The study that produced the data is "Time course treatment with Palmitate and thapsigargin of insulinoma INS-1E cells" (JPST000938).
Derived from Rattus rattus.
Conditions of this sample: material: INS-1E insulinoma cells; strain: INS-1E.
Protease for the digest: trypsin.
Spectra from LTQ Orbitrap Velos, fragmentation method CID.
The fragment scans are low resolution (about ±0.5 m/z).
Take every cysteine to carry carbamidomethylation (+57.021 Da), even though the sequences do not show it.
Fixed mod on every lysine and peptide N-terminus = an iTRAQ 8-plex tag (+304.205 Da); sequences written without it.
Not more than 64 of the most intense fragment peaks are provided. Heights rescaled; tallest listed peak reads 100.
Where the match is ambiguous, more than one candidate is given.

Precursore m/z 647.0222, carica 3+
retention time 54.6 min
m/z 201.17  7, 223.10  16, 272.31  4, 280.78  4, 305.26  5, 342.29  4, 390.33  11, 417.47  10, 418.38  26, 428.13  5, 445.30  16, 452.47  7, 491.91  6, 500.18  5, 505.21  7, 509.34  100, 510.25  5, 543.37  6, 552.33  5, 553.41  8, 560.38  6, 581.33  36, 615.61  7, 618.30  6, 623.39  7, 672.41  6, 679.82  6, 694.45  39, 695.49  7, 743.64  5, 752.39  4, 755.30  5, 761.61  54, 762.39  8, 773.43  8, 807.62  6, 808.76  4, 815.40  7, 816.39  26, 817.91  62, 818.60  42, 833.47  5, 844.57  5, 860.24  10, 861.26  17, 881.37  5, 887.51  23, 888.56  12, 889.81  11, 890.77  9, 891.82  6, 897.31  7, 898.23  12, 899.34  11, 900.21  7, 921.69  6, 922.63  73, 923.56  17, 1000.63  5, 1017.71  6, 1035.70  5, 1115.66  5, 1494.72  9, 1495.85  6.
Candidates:
1) LYLIDLAGSEDNRR	high
Mods: only the fixed ones | Molecular formula: C77[13C]7H139N24[15N]O27 | Share of listed intensity explained: 62% | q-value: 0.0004 | From protein: Kinesin-like protein KIF22 (Kif22, Q5I0E8) | Position in protein: 262-275 | Neutral mass: 1938.045 Da | Residues the ladder does not order: G8-E10, N12-R14
Matched peaks: 223.10 (y(3)(2+)); 280.78 (y(4)(2+)); 390.33 (a(1)); 417.47 (y(7)(2+)); 418.38 (b(1)); 445.30 (y(3)); 509.34 (y(9)(2+)); 543.37 (y(4)-17); 553.41 (a(2)); 560.38 (y(4)); 581.33 (b(2)); 623.39 (y(11)(2+)); 672.41 (y(5)-17); 679.82 (y(12)(2+)); 694.45 (b(3)); 695.49 (b(3) isotope); 752.39 (y(13)-18(2+)); 761.61 (y(13)(2+)); 807.62 (b(4)); 815.40 (y(7)-18); 816.39 (y(7)-17); 833.47 (y(7)); 887.51 (y(8)-17); 888.56 (y(8)-17 isotope); 922.63 (b(5)); 923.56 (b(5) isotope); 1035.70 (b(6)); 1494.72 (b(11)); 1495.85 (b(11) isotope)